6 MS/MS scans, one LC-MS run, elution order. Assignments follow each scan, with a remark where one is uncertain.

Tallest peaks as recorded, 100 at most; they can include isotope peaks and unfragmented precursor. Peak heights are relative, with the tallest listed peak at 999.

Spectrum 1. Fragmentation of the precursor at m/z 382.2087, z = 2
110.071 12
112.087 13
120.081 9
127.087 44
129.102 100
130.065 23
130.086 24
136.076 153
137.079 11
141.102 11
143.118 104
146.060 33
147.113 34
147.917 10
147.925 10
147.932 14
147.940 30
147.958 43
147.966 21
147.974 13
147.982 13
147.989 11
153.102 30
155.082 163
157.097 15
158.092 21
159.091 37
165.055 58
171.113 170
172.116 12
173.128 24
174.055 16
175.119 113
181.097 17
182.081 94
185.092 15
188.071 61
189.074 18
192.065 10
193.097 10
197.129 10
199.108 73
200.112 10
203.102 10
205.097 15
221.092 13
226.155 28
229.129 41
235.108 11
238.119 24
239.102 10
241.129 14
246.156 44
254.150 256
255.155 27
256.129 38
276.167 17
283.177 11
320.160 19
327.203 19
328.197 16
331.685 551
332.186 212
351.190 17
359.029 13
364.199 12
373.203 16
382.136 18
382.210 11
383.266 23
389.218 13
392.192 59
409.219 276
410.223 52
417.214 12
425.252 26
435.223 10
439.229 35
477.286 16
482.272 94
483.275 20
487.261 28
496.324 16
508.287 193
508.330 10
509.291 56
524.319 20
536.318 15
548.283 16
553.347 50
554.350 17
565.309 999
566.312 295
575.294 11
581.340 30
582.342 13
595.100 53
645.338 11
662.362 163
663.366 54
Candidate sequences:
* TPGVYAR, firm, 99%
Peaks accounted for:
112.087  imm R-NH3
127.087  PG-CO internal
129.102  GV-CO internal
136.076  imm Y
137.079  imm Y isotope
155.082  PG internal
157.097  GV internal
158.092  y1-NH3
171.113  a2
172.116  a2 isotope
175.119  y1
181.097  b2-H2O
199.108  b2
200.112  b2 isotope
229.129  y2-NH3
235.108  YA internal
238.119  b3-H2O
246.156  y2
254.150  PGV internal
255.155  PGV internal isotope
256.129  b3
320.160  GVY internal
331.685  y6^2+
332.186  y6^2+ isotope
373.203  p-H2O^2+
382.210  p^2+
392.192  y3-NH3
409.219  y3
410.223  y3 isotope
417.214  PGVY internal
508.287  y4
509.291  y4 isotope
548.283  y5-NH3
565.309  y5
566.312  y5 isotope
645.338  y6-NH3
662.362  y6
663.366  y6 isotope

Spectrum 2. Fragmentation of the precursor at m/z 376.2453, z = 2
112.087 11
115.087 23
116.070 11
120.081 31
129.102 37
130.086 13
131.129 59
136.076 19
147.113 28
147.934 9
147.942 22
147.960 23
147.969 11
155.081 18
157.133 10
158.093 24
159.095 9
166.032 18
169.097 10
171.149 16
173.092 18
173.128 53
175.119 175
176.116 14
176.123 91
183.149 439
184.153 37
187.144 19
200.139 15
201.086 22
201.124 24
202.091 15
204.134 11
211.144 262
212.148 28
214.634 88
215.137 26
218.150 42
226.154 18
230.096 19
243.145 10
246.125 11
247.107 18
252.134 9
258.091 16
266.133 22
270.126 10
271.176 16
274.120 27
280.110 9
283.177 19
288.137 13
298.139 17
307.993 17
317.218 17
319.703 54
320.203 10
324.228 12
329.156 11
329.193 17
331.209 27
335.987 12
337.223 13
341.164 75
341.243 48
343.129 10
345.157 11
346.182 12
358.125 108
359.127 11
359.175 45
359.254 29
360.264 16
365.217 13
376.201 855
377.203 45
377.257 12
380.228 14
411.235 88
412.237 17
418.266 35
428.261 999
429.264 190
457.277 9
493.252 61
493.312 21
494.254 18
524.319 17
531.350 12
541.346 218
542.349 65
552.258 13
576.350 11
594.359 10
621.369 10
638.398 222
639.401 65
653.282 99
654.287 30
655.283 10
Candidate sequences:
* IPLPGVR, good, 95%
Peaks accounted for:
112.087  imm R-NH3
155.081  PG internal
158.093  y1-NH3
175.119  y1
183.149  a2
184.153  a2 isotope
211.144  b2
212.148  b2 isotope
214.634  y4^2+
215.137  y4^2+ isotope
271.176  y5^2+
319.703  y6^2+
320.203  y6^2+ isotope
324.228  b3
331.209  y3
365.217  PLPG internal
411.235  y4-NH3
412.237  y4-NH3 isotope
428.261  y4
429.264  y4 isotope
524.319  y5-NH3
541.346  y5
542.349  y5 isotope
621.369  y6-NH3
638.398  y6
639.401  y6 isotope

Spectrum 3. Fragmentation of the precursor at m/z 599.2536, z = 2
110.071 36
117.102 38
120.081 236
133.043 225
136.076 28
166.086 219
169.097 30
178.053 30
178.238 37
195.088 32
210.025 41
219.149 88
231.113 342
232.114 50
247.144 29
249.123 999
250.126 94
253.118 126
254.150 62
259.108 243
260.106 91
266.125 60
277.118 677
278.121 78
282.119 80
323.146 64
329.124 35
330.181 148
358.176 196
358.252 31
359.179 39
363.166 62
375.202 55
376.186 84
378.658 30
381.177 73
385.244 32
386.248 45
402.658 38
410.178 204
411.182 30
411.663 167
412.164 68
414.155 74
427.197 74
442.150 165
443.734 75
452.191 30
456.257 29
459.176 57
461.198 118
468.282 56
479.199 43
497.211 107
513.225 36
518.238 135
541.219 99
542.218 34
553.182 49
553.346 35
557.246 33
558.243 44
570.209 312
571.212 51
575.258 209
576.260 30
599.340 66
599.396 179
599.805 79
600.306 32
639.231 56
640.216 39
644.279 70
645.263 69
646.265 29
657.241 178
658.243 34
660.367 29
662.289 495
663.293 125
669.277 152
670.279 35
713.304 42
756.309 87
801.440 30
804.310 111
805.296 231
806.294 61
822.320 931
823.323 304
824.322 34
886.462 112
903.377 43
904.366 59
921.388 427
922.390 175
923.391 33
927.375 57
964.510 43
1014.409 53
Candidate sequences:
* EFVC(cam)SGHQSF, firm, 99%
Peaks accounted for:
110.071  imm H
120.081  imm F
133.043  imm C(cam)
166.086  y1
195.088  GH internal
219.149  FV-CO internal
232.114  VC(cam)-CO internal
247.144  FV internal
249.123  a2
250.126  a2 isotope
253.118  y2
259.108  b2-H2O
260.106  VC(cam) internal
266.125  HQ internal
277.118  b2
278.121  b2 isotope
282.119  SGH internal
323.146  GHQ internal
358.176  b3-H2O
359.179  b3-H2O isotope
363.166  y3-H2O
376.186  b3
381.177  y3
402.658  y7-H2O^2+
410.178  SGHQ internal
411.182  SGHQ internal isotope
411.663  y7^2+
412.164  y7^2+ isotope
442.150  C(cam)SGH internal
452.191  y8-H2O^2+
461.198  y8^2+
518.238  y4
557.246  y5-H2O
575.258  y5
576.260  y5 isotope
644.279  y6-H2O
645.263  y6-NH3
646.265  y6-NH3 isotope
662.289  y6
663.293  y6 isotope
804.310  y7-H2O
805.296  y7-NH3
806.294  y7-NH3 isotope
822.320  y7
823.323  y7 isotope
824.322  y7 2nd isotope
903.377  y8-H2O
904.366  y8-NH3
921.388  y8
922.390  y8 isotope
923.391  y8 2nd isotope
927.375  b8-H2O
1014.409  b9-H2O

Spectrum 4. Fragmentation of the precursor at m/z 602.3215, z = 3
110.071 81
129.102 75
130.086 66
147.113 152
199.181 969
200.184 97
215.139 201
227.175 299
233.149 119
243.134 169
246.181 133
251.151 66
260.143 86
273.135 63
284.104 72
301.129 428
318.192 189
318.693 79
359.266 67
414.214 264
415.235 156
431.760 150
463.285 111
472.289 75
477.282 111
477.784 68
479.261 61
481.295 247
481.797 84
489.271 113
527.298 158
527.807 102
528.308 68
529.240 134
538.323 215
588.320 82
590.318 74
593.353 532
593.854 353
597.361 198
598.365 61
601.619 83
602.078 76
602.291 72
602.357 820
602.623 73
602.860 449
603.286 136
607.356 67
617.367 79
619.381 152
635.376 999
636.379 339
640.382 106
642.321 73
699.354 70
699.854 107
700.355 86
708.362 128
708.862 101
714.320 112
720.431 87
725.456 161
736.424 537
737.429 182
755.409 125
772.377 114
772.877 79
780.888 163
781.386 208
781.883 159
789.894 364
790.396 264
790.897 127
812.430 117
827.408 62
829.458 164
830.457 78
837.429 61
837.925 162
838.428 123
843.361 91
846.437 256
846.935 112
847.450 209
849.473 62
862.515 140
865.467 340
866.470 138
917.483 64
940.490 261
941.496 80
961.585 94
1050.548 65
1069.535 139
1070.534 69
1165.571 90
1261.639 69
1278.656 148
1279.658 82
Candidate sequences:
* IIYHLDGQETP(ox)YLVK, tentative, 60%
* anything else, tentative, 40%
Peaks accounted for:
110.071  imm H
129.102  y1-H2O
130.086  y1-NH3
147.113  y1
199.181  a2
200.184  a2 isotope
227.175  b2
246.181  y2
251.151  HL internal
273.135  YH-CO internal
301.129  YH internal
318.192  y5^2+
318.693  y5^2+ isotope
359.266  y3
414.214  IYH internal
489.271  P(ox)YLV internal
527.298  b4
529.240  YHLD internal
635.376  y5
636.379  y5 isotope
640.382  b5
642.321  b11^2+
699.354  y12-H2O^2+
699.854  y12-NH3^2+
700.355  y12-NH3^2+ isotope
708.362  y12^2+
708.862  y12^2+ isotope
736.424  y6
737.429  y6 isotope
755.409  b6
780.888  y13-H2O^2+
781.386  y13-NH3^2+
781.883  y13-NH3^2+ isotope
789.894  y13^2+
790.396  y13^2+ isotope
790.897  y13^2+ 2nd isotope
812.430  b7
837.429  y14-H2O^2+
837.925  y14-NH3^2+
838.428  y14-NH3^2+ isotope
846.437  y14^2+
846.935  y14^2+ isotope
865.467  y7
866.470  y7 isotope
940.490  b8
941.496  b8 isotope
1050.548  y9
1069.535  b9
1070.534  b9 isotope
1165.571  y10
1261.639  y11-NH3
1278.656  y11
1279.658  y11 isotope

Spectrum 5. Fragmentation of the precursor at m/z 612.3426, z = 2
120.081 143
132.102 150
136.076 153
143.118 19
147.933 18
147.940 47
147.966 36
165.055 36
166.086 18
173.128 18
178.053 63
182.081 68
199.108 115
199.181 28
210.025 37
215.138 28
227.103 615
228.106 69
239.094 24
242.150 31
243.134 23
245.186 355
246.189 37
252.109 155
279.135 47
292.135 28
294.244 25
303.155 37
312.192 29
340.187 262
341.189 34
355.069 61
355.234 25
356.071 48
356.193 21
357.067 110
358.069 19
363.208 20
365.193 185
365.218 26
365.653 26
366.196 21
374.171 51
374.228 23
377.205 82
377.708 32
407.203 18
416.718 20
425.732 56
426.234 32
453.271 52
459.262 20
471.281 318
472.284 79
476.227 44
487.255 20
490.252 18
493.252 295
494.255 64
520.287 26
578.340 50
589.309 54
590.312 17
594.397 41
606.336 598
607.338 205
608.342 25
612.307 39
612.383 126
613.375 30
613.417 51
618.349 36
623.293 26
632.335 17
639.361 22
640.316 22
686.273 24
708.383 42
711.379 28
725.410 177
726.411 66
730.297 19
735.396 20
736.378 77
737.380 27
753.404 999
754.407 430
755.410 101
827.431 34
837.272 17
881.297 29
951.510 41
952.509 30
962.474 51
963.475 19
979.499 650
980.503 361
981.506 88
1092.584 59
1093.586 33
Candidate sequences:
* NHLQLFPELL, firm, 99%
Peaks accounted for:
120.081  imm F
132.102  y1
199.108  PE-CO internal
215.138  EL-CO internal
227.103  PE internal
228.106  PE internal isotope
242.150  LQ internal
243.134  EL internal
245.186  y2
246.189  y2 isotope
252.109  b2
340.187  PEL internal
341.189  PEL internal isotope
355.234  LQL internal
365.193  b3
366.196  b3 isotope
374.171  FPE internal
374.228  y3
377.205  b6^2+
377.708  b6^2+ isotope
425.732  b7^2+
426.234  b7^2+ isotope
453.271  y4-H2O
471.281  y4
472.284  y4 isotope
476.227  b4-NH3
487.255  LFPE internal
490.252  b8^2+
493.252  b4
494.255  b4 isotope
578.340  a5
589.309  b5-NH3
590.312  b5-NH3 isotope
606.336  b5
607.338  b5 isotope
608.342  b5 2nd isotope
618.349  y5
725.410  a6
726.411  a6 isotope
735.396  b6-H2O
736.378  b6-NH3
737.380  b6-NH3 isotope
753.404  b6
754.407  b6 isotope
755.410  b6 2nd isotope
951.510  a8
952.509  a8 isotope
962.474  b8-NH3
963.475  b8-NH3 isotope
979.499  b8
980.503  b8 isotope
981.506  b8 2nd isotope
1092.584  b9
1093.586  b9 isotope

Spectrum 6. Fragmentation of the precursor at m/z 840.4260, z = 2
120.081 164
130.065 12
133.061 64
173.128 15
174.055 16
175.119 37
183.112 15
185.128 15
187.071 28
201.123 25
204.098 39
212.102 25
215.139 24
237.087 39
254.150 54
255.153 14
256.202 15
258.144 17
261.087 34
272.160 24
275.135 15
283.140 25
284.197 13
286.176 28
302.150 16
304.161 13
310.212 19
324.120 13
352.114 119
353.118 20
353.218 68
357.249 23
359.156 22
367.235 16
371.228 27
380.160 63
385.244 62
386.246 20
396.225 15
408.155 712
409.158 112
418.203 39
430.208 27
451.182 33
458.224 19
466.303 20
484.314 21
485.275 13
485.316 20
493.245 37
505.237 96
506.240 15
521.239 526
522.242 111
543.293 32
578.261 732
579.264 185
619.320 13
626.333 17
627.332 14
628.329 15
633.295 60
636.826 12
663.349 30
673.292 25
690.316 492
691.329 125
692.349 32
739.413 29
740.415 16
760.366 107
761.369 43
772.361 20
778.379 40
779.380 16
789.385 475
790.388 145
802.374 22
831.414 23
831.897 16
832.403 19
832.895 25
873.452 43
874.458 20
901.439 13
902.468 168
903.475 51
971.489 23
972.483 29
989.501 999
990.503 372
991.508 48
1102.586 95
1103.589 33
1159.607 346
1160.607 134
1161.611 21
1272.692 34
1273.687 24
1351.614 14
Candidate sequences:
* YN(-nh3)FLGISIVGQSNER, fair, 70%
* anything else, speculative, 30%
Peaks accounted for:
120.081  imm F
173.128  IS-CO internal
175.119  y1
183.112  IS-H2O internal
201.123  IS internal
258.144  GIS internal
261.087  b2
284.197  LGI internal
304.161  y2
371.228  LGIS internal
380.160  a3
408.155  b3
409.158  b3 isotope
418.203  y3
493.245  a4
505.237  y4
506.240  y4 isotope
521.239  b4
522.242  b4 isotope
578.261  b5
579.264  b5 isotope
633.295  y5
673.292  y6-NH3
690.316  y6
760.366  b7-H2O
761.369  b7-H2O isotope
772.361  y7-NH3
778.379  b7
779.380  b7 isotope
789.385  y7
790.388  y7 isotope
831.414  p-H2O^2+
873.452  b8-H2O
874.458  b8-H2O isotope
902.468  y8
903.475  y8 isotope
971.489  y9-H2O
972.483  y9-NH3
989.501  y9
990.503  y9 isotope
991.508  y9 2nd isotope
1102.586  y10
1103.589  y10 isotope
1159.607  y11
1160.607  y11 isotope
1161.611  y11 2nd isotope
1272.692  y12
1273.687  y12 isotope

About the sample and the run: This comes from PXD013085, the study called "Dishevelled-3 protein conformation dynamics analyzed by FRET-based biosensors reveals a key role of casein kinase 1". Organism of origin: Homo sapiens. Recorded for this sample: strain: HEK293; material: immunoprecipitated FLAG-DVL3 gel band from cells; genotype: FLAG-DVL3 overexpression; extract: in-gel trypsin/chymotrypsin digest, unenriched; method: nanoLC-MS/MS DDA HCD, 65 min gradient. Protease: trypsin. Precursors were fragmented using HCD.